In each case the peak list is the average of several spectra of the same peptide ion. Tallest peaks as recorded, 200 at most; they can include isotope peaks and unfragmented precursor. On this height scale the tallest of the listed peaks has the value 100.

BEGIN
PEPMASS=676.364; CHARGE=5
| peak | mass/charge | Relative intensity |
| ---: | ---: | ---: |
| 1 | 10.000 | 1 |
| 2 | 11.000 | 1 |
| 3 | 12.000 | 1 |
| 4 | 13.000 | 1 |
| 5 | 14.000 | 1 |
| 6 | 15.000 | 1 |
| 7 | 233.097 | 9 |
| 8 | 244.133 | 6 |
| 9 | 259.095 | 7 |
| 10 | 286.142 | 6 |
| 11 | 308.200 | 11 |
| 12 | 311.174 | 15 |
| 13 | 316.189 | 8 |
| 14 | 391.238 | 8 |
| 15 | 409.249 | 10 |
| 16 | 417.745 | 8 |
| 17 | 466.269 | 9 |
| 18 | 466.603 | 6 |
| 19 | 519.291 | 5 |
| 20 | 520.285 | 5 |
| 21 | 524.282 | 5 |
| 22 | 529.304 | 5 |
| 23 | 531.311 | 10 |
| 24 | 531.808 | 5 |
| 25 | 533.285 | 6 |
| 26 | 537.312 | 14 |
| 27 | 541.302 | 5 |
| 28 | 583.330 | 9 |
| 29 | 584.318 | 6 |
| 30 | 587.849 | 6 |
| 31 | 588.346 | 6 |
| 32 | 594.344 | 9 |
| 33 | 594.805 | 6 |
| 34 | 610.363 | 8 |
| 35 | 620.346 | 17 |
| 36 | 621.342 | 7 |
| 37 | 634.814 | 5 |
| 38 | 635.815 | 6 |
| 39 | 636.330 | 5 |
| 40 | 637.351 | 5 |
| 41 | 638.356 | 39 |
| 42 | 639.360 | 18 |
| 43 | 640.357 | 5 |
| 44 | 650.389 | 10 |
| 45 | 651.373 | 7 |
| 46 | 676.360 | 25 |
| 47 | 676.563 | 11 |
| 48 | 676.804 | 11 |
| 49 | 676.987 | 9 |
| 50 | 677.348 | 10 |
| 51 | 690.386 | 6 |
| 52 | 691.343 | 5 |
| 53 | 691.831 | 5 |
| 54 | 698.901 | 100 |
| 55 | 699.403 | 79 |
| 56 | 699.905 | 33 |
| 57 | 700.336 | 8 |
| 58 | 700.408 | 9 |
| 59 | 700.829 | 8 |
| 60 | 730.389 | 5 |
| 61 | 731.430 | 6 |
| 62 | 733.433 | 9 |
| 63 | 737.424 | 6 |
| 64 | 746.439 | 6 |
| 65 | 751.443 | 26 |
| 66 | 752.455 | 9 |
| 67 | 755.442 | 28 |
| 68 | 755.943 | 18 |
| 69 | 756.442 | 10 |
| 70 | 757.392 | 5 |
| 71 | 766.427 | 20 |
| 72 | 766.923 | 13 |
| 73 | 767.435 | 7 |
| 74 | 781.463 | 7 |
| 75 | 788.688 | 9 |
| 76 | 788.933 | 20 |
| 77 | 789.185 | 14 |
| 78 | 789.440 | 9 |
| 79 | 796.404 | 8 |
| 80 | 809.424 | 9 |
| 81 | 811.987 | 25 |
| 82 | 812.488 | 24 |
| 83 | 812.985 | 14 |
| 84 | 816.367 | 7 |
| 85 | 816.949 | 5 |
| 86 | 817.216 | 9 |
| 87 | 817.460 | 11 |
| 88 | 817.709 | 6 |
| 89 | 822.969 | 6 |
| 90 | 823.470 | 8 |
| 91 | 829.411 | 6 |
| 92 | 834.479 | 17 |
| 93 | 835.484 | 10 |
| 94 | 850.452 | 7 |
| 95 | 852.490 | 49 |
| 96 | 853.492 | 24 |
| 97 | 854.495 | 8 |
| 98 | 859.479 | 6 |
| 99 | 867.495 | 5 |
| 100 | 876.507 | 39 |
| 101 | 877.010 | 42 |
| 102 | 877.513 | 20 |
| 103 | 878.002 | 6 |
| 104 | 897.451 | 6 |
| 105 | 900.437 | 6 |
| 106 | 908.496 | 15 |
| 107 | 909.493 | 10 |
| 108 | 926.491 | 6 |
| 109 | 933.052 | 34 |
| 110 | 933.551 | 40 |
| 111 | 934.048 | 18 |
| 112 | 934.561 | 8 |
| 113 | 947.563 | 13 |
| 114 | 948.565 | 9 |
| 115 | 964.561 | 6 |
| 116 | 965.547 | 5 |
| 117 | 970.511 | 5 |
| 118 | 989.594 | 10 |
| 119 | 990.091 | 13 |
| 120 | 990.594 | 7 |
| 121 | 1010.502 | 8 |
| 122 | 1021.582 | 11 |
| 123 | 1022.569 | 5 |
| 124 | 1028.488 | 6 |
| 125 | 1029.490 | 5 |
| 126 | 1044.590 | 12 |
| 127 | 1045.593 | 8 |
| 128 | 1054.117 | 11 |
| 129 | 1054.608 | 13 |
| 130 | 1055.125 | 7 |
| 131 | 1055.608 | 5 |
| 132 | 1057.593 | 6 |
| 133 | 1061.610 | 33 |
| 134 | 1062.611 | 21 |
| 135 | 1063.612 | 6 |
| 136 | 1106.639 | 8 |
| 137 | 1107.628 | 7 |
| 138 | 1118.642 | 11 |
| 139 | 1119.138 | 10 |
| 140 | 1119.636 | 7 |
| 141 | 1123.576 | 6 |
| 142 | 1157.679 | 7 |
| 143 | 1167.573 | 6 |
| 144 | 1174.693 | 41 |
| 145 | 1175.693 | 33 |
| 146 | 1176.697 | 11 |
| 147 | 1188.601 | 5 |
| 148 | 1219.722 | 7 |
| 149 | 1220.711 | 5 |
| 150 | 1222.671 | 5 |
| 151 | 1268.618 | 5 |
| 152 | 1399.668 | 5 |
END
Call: MTTN(deam)THTLQIEEILELLPHRFPFLLVDR
Probability correct: 90%
PTMs: deamidation on N4
Formula: C154H245N39O44S
Theoretical neutral mass: 3376.7853 Da
Source protein: 3-hydroxyacyl-[acyl-carrier-protein] dehydratase FabZ (fabZ, P0A6Q6)
Protein positions: 1-28
Protein's organism: Escherichia coli
Order taken from the database: M1-T2, T3-I10, P18-F23, L24-R28
Fragment ions: 233.097 [b2]; 308.200 [y5^2]; 466.269 [y11^3]; 466.603 [y11^3+i]; 676.360 [parent^5]; 676.563 [parent^5+i]; 690.386 [y11-17^2]; 691.831 [b12-18^2]; 698.901 [y11^2]; 699.403 [y11^2+i]; 699.905 [y11^2+2i]; 700.408 [y11^2+3i]; 746.439 [y12-18^2]; 755.442 [y12^2]; 755.943 [y12^2+i]; 756.442 [y12^2+2i]; 811.987 [y13^2]; 812.488 [y13^2+i]; 812.985 [y13^2+2i]; 867.495 [y14-18^2]; 876.507 [y14^2]; 877.010 [y14^2+i]; 877.513 [y14^2+2i]; 878.002 [y14^2+3i]; 933.052 [y15^2]; 933.551 [y15^2+i]; 934.048 [y15^2+2i]; 934.561 [y15^2+3i]; 989.594 [y16^2]; 990.091 [y16^2+i]; 990.594 [y16^2+2i]; 1054.117 [y17^2]; 1054.608 [y17^2+i]; 1055.125 [y17^2+2i]; 1118.642 [y18^2]; 1119.138 [y18^2+i]; 1119.636 [y18^2+2i]

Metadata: Sample: Escherichia coli. The spectra were recorded with HCD fragmentation.